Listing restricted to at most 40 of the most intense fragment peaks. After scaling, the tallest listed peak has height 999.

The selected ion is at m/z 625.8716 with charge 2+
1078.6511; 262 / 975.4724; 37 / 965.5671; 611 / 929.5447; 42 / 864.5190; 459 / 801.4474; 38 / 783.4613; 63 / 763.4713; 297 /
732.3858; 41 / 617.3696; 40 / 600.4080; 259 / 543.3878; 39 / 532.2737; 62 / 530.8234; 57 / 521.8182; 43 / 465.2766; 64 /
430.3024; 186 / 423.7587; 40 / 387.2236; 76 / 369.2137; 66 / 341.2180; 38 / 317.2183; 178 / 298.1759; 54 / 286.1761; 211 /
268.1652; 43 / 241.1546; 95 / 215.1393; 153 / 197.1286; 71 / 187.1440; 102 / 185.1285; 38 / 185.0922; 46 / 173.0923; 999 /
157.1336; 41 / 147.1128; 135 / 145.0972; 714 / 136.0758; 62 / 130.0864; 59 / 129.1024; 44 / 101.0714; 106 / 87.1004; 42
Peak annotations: {"y1-H2O": 129.1024, "y1-NH3": 130.0864, "Y immonium": 136.0758, "a2": 145.0972, "y1": 147.1128, "internal AL-CO": 157.1336, "b2": 173.0923, "internal AL": 185.1285, "internal LT-CO": 187.1440, "internal LT-H2O": 197.1286, "internal LT": 215.1393, "b3-H2O": 268.1652, "b3": 286.1761, "y3": 317.2183, "internal GILG": 341.2180, "b4-H2O": 369.2137, "b4": 387.2236, "y8-H2O^2": 423.7587, "y4": 430.3024, "y10-H2O^2": 530.8234, "y5": 543.3878, "y6": 600.4080, "y7": 763.4713, "y8": 864.5190, "y9": 965.5671, "y10": 1078.6511}
Rank 1: TALTTYGILGIK
Match confidence: confident
Theoretical neutral mass: 1249.7282 Da | Intensity explained: 87% | Bond coverage: 9 of 11 | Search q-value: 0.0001 | Source protein: Small ribosomal subunit protein uS3 (rpsC, P73314) | Position in protein: 190-201 | Organism: Synechocystis sp.

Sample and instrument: The sample derives from Synechocystis sp. PCC 6803 substr. GT-I. The study asks why oscillating transcription under day-night cycles does not translate into oscillating protein levels in cyanobacteria. Synechocystis sp. PCC 6803 was grown in a turbidostat photobioreactor under an artificial sinusoidal day-night light regime and sampled at five diurnal time points in duplicate. The runs are the shotgun proteomics layer of a transcriptome, translatome and proteome comparison. Sample details: strain: PCC 6803 substrain GT-I; material: cells; medium: BG-11; setting: turbidostat photobioreactor, artificial day-night light regime, 7% CO2. The proteins had been digested by trypsin. Precursors were fragmented using HCD; instrument: Q Exactive HF.